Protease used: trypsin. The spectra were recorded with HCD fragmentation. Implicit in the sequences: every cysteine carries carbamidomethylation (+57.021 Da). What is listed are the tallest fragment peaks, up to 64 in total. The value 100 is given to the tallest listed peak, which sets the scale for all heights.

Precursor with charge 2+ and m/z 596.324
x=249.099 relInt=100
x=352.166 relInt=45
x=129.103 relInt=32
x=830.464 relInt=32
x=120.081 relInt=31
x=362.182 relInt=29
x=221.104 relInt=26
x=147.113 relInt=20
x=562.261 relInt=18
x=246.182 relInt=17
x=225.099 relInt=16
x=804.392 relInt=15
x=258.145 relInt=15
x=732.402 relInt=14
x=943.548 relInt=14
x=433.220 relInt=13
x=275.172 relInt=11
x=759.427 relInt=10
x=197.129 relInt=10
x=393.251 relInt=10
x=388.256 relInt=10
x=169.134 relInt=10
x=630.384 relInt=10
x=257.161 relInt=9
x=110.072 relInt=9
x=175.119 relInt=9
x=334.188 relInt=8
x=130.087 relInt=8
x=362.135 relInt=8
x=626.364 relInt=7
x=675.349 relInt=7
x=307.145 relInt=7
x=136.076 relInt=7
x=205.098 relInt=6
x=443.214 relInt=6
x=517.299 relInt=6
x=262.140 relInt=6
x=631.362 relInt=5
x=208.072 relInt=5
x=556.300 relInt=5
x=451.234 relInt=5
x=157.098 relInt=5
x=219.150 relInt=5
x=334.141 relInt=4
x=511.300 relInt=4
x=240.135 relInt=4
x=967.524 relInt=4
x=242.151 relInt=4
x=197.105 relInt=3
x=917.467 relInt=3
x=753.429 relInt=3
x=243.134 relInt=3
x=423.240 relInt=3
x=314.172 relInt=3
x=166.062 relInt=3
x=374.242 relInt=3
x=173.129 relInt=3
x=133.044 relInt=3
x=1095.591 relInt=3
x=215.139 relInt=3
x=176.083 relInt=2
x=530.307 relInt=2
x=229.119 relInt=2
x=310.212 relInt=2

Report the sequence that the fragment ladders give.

The precursor, m/z 596.324 with charge state 2+, has neutral mass 1190.633 Da.

y series (read from the C-terminus; start 19.018, water plus a proton):
y1 147.113: +128.095 = K
y2 275.172: +128.059 = Q
y3 388.256: +113.084 = L/I
y4 517.299: +129.043 = E
y5 630.384: +113.085 = L/I
y6 759.427: +129.043 = E
y7 830.464: +71.037 = A
y8 943.548: +113.084 = L/I
From the last y ion up to MH+: 248.09 = possibly M(+15.99) + T (order not shown)

b ions read from the N-terminal end; the starting point is a proton (1.007):
b2 249.099: +248.092 = possibly M(+15.99) + T (order not shown)
b3 362.182: +113.083 = L/I
b4 433.220: +71.038 = A
b5 562.261: +129.041 = E
b6 675.349: +113.088 = L/I
b7 804.392: +129.043 = E
b8 917.467: +113.075 = L/I
Spacing between the final b ion and MH+ minus water: 256.16 = possibly K + Q (order not shown)

Result: [gap 248.092]LAELELQK, incomplete where a mass is shown. L stands for leucine or isoleucine, which have the same mass.

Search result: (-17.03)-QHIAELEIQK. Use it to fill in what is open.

- (-17.03)-QH: calculated 248.091, observed 248.092
The peptide's calculated mass is 1190.630 Da.

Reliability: 0.99
Fragment ions: 110.072 = Imm-H; 129.103 = y1-H2O; 130.087 = y1-NH3; 147.113 = y1; 215.139 = internal EL-CO; 221.104 = a2; 242.151 = internal IQ; 243.134 = internal EL; 249.099 = b2; 257.161 = y2-H2O; 258.145 = y2-NH3; 275.172 = y2; 314.172 = internal IAE; 334.188 = a3; 362.182 = b3; 388.256 = y3; 433.220 = b4; 443.214 = internal AELE; 451.234 = internal HIAE; 517.299 = y4; 562.261 = b5; 630.384 = y5; 675.349 = b6; 759.427 = y6; 804.392 = b7; 830.464 = y7; 917.467 = b8; 943.548 = y8